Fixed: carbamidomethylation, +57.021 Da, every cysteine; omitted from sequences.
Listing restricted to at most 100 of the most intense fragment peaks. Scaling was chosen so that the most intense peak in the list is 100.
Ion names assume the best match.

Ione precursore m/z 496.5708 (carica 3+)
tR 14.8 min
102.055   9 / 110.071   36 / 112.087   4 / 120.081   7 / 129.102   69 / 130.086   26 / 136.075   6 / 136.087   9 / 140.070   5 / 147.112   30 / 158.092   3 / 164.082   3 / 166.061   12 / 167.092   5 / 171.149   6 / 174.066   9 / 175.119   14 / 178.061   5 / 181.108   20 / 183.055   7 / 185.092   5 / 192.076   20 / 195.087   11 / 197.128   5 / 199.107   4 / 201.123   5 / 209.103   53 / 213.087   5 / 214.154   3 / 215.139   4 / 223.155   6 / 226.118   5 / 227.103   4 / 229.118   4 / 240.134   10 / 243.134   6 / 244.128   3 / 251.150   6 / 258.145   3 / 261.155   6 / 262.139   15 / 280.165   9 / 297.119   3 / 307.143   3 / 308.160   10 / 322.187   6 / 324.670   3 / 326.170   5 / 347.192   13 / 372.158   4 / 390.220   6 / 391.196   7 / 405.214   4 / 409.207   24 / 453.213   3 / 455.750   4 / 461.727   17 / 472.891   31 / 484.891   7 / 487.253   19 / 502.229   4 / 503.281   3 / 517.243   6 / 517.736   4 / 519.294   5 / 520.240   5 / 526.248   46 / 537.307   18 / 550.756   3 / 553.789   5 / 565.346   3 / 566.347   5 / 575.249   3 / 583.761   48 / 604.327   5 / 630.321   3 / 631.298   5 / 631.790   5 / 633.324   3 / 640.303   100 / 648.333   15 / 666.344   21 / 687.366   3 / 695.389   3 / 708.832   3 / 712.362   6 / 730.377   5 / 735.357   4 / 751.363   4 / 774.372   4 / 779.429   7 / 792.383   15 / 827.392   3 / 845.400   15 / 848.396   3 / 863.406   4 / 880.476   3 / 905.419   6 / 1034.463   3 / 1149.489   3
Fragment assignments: y11^2+ (640.30) | b2 (209.10) | y10^2+ (583.76) | y9^2+ (526.25) | Imm-H (110.07) | y12^3+ (472.89) | a2 (181.11) | y8^2+ (461.73) | y1 (175.12) | y5^2+ (347.19) | Imm-E (102.06) | Imm-F (120.08) | y8-17 (905.42) | y9-18^2+ (517.24) | b3 (322.19) | y11-17^2+ (631.79) | y11-18^2+ (631.30) | Imm-R-17 (112.09) | y9-17^2+ (517.74) | y10-17 (1149.49) | y10-17^2+ (575.25) | y9-17 (1034.46) | y12^2+ (708.83) | y1-17 (158.09) | y8-17^2+ (453.21) | y7-17 (848.40)
Proposed sequence: AHLDEGGDRFTNR (prob. 99%)
PTMs: none
Monoisotopic mass: 1486.6913 Da
Intensity explained: 43%
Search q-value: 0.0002
From protein: Integrin alpha-11 (ITGA11, Q9UKX5)
Residues: 706-718
Observed mass: 1486.691 Da

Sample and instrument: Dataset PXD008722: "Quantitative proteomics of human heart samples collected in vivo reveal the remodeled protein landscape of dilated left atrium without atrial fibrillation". Sample source (organism): Homo sapiens. The sample: material: right atrium biopsy; clinical group: mitral valve regurgitation; fraction: 3. Peptides were produced with trypsin as the protease. Fragmentation by HCD; spectra measured on Q Exactive.